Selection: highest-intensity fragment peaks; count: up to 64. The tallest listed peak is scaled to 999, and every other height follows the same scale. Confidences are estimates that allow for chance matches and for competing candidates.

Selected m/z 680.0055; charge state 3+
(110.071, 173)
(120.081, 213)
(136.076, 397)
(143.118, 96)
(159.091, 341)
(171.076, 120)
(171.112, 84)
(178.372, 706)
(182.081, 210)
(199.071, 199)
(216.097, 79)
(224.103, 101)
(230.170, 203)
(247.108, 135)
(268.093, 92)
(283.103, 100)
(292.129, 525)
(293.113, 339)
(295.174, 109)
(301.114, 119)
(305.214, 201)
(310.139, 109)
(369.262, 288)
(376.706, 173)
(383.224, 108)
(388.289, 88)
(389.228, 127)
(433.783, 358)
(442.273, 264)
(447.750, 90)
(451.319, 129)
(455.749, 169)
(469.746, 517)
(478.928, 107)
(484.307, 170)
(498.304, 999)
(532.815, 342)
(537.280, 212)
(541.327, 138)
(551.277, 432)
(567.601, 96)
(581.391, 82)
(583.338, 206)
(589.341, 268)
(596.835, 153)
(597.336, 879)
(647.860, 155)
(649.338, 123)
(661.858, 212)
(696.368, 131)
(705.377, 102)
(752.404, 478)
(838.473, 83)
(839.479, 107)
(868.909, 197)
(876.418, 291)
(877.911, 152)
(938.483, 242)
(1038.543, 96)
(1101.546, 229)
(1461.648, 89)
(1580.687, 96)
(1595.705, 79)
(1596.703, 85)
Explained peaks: 110.07: H immonium, 120.08: F immonium, 136.08: Y immonium, 159.09: W immonium, 182.08: y1+, 283.10: int NEG-H2O, 292.13: y2-H2O+, 293.11: y2-NH3+, 295.17: b2++, 301.11: int NEG, 305.21: intact tag, 310.14: y2+, 376.71: b3++, 442.27: b1+, 469.75: b4++, 551.28: b5++, 589.34: b2+, 649.34: b7-H2O++, 752.40: b3+, 938.48: b4+, 1101.55: b5+
Rank 1: (+304.21)-HFYWYLTNEGIQY, 99%
Modifications: a TMTpro tag on the N-terminus; Elemental formula: C93[13C]7H133N19[15N]2O25; Calculated monoisotopic mass: 2036.9957 Da; Error: -0.5 ppm; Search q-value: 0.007; Measured neutral mass: 2036.995 Da

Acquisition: Species sampled: Mus musculus. Mouse pancreas tissue from a KRAS G12D PanIN model was analysed to study the role of BCKDK and BCKDH complex loss in pancreatic neoplasia. Phosphopeptides were enriched and quantified with TMT 16-plex labelling. The sample: material: pancreas tissue; extract: phosphopeptide enrichment (Fe-NTA). Digested with trypsin. For these measurements the instrument was Orbitrap Fusion Lumos and fragmentation was done by HCD.